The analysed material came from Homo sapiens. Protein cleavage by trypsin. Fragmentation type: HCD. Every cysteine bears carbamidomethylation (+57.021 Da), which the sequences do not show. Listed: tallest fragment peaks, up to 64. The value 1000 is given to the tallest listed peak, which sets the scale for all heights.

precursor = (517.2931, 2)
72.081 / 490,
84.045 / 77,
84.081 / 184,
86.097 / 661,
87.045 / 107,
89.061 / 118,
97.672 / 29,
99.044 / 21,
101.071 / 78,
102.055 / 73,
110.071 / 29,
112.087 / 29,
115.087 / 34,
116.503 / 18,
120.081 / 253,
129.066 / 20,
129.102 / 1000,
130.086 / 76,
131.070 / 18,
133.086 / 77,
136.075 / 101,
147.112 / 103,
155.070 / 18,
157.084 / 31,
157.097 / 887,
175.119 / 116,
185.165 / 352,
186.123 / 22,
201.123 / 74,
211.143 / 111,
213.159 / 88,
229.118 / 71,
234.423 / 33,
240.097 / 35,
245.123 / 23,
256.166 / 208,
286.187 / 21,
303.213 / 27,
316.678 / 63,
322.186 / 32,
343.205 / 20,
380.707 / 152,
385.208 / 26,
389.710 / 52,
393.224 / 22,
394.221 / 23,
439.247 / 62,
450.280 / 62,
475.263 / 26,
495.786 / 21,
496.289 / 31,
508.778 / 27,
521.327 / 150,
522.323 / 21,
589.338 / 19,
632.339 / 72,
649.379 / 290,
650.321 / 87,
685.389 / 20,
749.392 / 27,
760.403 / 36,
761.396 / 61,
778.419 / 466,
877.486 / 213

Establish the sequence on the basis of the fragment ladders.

Neutral mass 1032.572 Da (precursor m/z 517.2931, 2+).

Here is the y series, read from the C-terminus and starting from water plus a proton (19.018):
y1 147.112: +128.094 = K
y2 303.213: +156.101 = R
y3 450.280: +147.067 = F
y5 649.379: +199.099 = tentatively A + Q, order unknown
y6 778.419: +129.040 = E
y7 877.486: +99.067 = V
Step from the final y ion to the whole peptide (MH+): 156.09 = tentatively R, or G + V, order unknown

The b ladder begins at 1.007 (a proton) and is read from the N-terminus:
b? 157.097: +156.090 = tentatively R, or G + V, order unknown
b? 256.166: +99.069 = V
b? 385.208: +129.042 = E

Putting the steps together: [156.090]VE[199.099]FRK. This is not a full sequence.

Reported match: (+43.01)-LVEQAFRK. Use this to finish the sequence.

156.090 Da is (+43.01)-L, whose residues add up to 156.090.
199.099 Da is QA, whose residues add up to 199.096.
Calculated mass 1032.572 Da; observed 1032.572 Da.

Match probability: 0.99
Fragment assignments:
- 72.081: immonium V
- 84.045: immonium E-H2O
- 84.081: immonium K-NH3
- 86.097: immonium L/I
- 101.071: immonium Q
- 102.055: immonium E
- 112.087: immonium R-NH3
- 120.081: immonium F
- 129.102: a1
- 130.086: y1-NH3
- 147.112: y1
- 157.097: b1
- 201.123: int. VE-CO
- 229.118: int. VE
- 256.166: b2
- 286.187: y2-NH3
- 303.213: y2
- 316.678: y5-NH3 2+
- 380.707: y6-H2O 2+
- 385.208: b3
- 389.710: y6 2+
- 439.247: y7 2+
- 450.280: y3
- 508.778: precursor-NH3 2+
- 649.379: y5
- 760.403: y6-H2O
- 761.396: y6-NH3
- 778.419: y6
- 877.486: y7